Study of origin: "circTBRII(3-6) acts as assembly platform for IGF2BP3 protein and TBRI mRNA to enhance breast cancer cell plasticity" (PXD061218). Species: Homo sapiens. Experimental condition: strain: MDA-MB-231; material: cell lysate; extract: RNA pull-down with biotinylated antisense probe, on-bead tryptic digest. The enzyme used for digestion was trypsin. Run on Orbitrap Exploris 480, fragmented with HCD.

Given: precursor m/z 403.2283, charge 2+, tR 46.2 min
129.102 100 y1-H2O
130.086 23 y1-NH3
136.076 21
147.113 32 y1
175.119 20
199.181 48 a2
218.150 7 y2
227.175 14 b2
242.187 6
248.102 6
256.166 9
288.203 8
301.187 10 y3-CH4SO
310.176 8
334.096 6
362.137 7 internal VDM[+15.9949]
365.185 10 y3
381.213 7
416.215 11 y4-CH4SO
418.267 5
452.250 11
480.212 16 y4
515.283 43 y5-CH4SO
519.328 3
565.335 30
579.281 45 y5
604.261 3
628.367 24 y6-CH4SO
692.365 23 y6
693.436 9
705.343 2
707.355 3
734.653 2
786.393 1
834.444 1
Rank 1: ILVDM[+15.9949]AK, probability 99%
Modified residues: oxidation on M5 | Formula: C35H64N8O11S | Monoisotopic mass: 804.4415 Da | Intensity explained: 72% | Bonds covered: 6 of 6 | Precursor neutral mass: 804.442 Da